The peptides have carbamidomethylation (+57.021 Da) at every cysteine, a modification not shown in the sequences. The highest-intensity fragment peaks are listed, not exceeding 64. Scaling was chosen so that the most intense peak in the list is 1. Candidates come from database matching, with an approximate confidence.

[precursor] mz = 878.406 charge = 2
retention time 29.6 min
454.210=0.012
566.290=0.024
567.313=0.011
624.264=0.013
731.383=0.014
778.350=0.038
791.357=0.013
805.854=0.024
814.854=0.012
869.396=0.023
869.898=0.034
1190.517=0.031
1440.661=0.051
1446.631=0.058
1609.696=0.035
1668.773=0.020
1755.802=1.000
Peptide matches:
- SIDHLDDTEYKEYK | 99%
Modified residues: none
Molecular formula: C77H114N18O29
Calculated monoisotopic mass: 1754.7999 Da
Cleavages seen: 7 of 13
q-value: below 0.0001
Protein match: Apolipoprotein A-I-2 (O57524)
Residues: 50-63
Measured neutral mass: 1754.797 Da
Identified fragments:
566.290 b5
567.313 y4
778.350 y12²⁺
869.396 p-H2O²⁺
869.898 p-NH3²⁺
1190.517 y9
1440.661 y11
1446.631 b12
1609.696 b13
1668.773 y13
1755.802 p

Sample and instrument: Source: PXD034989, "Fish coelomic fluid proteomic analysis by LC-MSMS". Digest: trypsin. Instrument = timsTOF Pro.